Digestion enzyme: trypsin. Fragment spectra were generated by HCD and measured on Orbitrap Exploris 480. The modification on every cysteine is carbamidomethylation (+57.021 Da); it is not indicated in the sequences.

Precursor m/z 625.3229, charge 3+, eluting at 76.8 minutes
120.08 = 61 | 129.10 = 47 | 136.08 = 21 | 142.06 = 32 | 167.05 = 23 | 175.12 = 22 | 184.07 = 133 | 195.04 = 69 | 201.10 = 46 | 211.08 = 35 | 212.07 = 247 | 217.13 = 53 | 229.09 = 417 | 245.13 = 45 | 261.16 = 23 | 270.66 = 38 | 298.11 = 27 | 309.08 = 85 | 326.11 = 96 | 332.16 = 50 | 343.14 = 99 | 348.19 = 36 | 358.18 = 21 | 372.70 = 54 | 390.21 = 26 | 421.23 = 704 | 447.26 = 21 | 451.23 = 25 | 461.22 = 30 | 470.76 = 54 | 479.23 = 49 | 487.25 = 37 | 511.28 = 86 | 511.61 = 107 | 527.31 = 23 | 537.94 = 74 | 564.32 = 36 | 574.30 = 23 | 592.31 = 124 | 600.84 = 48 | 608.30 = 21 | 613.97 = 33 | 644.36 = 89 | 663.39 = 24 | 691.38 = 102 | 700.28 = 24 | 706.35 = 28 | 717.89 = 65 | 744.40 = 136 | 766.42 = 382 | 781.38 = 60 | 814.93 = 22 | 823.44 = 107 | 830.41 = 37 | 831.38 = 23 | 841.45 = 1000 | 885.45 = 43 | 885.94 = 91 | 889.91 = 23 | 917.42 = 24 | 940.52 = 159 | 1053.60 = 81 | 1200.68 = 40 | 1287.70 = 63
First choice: NNNPFSFLVPPKESQR
Posterior probability: 0.99
Mods: none
Chemical formula: C84H128N24O25
Mass error: -0.7 ppm
Order not shown by the fragments: P11-E13, S14-Q15
Peak annotations: y(7) (841.45), y(7)(2+) (421.23), b(2) (229.09), y(13)(2+) (766.42), b(2)-NH3 (212.07), y(8) (940.52), y(6) (744.40), internal PFSFL (592.31), y(14)(2+) (823.44), y(13)(3+)+i (511.61), internal PFSFLV (691.38), b(3) (343.14), b(3)-NH3 (326.11), y(11)(2+) (644.36), y(13)(3+) (511.28), y(9) (1053.60), y(12)(2+) (717.89), y(11) (1287.70), imm F (120.08), y(8)(2+) (470.76), y(6)(2+) (372.70), internal PF-CO (217.13), internal PFS (332.16), internal PFSF (479.23), y(10)(2+) (600.84), a(2) (201.10), internal PF (245.13), y(10) (1200.68), internal SFL (348.19), b(2)-H2O (211.08), y(3) (390.21), b(8)-NH3 (917.42), internal FL (261.16), y(1) (175.12), y(14)-NH3(2+) (814.93), internal SFLV (447.26)